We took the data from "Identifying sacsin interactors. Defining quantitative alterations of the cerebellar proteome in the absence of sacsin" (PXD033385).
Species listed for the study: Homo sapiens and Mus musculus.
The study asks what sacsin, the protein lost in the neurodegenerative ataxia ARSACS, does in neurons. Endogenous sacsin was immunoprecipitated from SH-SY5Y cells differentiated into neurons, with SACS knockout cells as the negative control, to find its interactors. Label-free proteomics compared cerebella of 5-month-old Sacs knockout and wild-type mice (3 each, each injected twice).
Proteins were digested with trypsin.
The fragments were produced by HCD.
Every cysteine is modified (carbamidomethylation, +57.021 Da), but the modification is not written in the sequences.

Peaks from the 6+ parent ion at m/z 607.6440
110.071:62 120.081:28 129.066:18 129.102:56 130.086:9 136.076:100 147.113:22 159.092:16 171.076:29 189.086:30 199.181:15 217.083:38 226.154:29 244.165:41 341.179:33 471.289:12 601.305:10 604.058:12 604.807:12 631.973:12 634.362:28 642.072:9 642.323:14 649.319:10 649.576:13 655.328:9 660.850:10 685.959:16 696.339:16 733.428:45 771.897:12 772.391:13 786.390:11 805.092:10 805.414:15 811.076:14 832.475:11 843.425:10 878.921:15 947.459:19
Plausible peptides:
1. TDPKDPANYILHAVLVHSGDNHGGHYVVYLNPK, probable, 90%
Modifications: none
Formula: C165H246N46O48
Matched intensity: 65%
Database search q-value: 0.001
Measured neutral mass: 3639.820 Da
Residues whose order the peaks leave open: T1-D2, P3-L11, H12-V16, S18-V27, L30-N31
Fragment annotation:
110.071 62 immonium H
120.081 28 n/a
129.066 18 n/a
129.102 56 y1-H2O
130.086 9 y1-NH3
136.076 100 immonium Y
147.113 22 y1
159.092 16 n/a
171.076 29 n/a
189.086 30 a2
199.181 15 n/a
217.083 38 b2
226.154 29 y2-H2O
244.165 41 y2
341.179 33 y3-NH3
471.289 12 y4
601.305 10 n/a
604.058 12 n/a
604.807 12 precursor-NH3^6+
631.973 12 y17^3+
634.362 28 y5
642.072 9 n/a
642.323 14 n/a
649.319 10 n/a
649.576 13 n/a
655.328 9 n/a
660.850 10 n/a
685.959 16 n/a
696.339 16 n/a
733.428 45 y6
771.897 12 n/a
772.391 13 n/a
786.390 11 n/a
805.092 10 y22^3+
805.414 15 n/a
811.076 14 n/a
832.475 11 n/a
843.425 10 n/a
878.921 15 y16^2+
947.459 19 y17^2+